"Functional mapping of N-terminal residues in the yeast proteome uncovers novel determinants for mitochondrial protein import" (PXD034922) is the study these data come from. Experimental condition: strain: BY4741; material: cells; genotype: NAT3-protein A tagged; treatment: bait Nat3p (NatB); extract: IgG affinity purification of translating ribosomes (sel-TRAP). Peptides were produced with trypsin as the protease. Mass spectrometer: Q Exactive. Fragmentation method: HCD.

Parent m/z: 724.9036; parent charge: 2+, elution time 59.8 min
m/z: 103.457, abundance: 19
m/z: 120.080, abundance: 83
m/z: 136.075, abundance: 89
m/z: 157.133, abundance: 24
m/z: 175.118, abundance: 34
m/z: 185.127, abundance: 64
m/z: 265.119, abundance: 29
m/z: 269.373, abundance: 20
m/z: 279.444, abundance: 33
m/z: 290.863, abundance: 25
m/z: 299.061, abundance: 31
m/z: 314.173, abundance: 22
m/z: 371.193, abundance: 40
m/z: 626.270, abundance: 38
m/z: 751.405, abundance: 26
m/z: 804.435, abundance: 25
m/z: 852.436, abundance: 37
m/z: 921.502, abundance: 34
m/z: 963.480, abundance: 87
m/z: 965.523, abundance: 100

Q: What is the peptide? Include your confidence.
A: {"IAEGIILLSNDYK": "confident"}

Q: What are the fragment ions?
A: 965.523 y8 | 136.075 immonium Y | 185.127 b2 | 371.193 b4 | 626.270 y5 | 852.436 y7 | 157.133 a2 | 314.173 b3

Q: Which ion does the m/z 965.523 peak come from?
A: The peak at m/z 965.523 is the ion y8, which here means the last 8 residues (ILLSNDYK), charge 1+.

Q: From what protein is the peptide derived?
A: Trafficking protein particle complex II-specific subunit 65 (TRS65, P32893), residues 496 to 508.

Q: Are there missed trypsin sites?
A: No missed sites.